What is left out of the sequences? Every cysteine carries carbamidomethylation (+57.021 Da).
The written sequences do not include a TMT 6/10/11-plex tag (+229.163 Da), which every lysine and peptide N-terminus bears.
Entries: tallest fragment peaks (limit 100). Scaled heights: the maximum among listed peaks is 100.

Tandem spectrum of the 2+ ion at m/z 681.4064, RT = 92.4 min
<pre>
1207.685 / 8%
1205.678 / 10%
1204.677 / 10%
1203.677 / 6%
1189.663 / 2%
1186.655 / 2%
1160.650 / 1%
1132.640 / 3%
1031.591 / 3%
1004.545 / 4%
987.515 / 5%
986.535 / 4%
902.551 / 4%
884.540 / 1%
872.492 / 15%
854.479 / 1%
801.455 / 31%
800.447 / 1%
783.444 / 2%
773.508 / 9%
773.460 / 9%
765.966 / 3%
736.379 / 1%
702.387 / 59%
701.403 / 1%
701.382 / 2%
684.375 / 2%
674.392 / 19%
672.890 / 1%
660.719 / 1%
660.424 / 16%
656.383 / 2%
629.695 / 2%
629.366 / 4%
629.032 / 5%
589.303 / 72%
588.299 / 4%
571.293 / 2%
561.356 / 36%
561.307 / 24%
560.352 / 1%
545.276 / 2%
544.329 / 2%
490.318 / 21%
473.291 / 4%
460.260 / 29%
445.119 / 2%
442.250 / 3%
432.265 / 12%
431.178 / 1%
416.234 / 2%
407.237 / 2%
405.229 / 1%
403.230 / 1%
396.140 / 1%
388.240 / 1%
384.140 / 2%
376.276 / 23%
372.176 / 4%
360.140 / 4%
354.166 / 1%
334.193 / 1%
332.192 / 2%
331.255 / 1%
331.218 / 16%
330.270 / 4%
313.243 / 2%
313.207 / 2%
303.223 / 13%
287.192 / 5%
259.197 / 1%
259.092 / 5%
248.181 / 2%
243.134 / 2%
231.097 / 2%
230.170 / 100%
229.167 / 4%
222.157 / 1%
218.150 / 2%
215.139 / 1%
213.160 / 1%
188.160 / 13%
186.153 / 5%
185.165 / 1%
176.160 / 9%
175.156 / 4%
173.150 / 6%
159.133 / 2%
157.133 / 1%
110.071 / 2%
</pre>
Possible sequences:
1. TEELVANK 0.99
Precursor mass error: +1.1 ppm
Matched intensity: 77%
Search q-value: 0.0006
Protein match: Semenogelin-1 (SEMG1, P04279)
Position in protein: 198-205
Measured neutral mass: 1360.798 Da
Explained peaks: LV-CO internal at 185.17, LV internal at 213.16, EL-CO internal at 215.14, intact tag at 230.17, EE-CO internal at 231.10, EL internal at 243.13, EE internal at 259.09, a1+ at 303.22, b1+ at 331.22, EEL-H2O internal at 354.17, EEL internal at 372.18, y1+ at 376.28, a2+ at 432.27, b2-H2O+ at 442.25, b2+ at 460.26, y2-NH3+ at 473.29, y2+ at 490.32, y3-NH3+ at 544.33, a3+ at 561.31, y3+ at 561.36, b3-H2O+ at 571.29, b3+ at 589.30, y4+ at 660.42, precursor-NH3++ at 672.89, a4+ at 674.39, b4-H2O+ at 684.38, b4+ at 702.39, a5+ at 773.46, y5+ at 773.51, b5-H2O+ at 783.44, b5+ at 801.46, b6-H2O+ at 854.48, b6+ at 872.49, y6-H2O+ at 884.54, y6+ at 902.55, b7+ at 986.54, y7+ at 1031.59

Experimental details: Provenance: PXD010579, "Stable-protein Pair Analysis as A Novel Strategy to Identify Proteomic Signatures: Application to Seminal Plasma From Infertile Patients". Taxonomy: Homo sapiens. The sample: material: seminal plasma. Proteins were proteolysed with trypsin. Run on LTQ Orbitrap Velos, fragmented with HCD.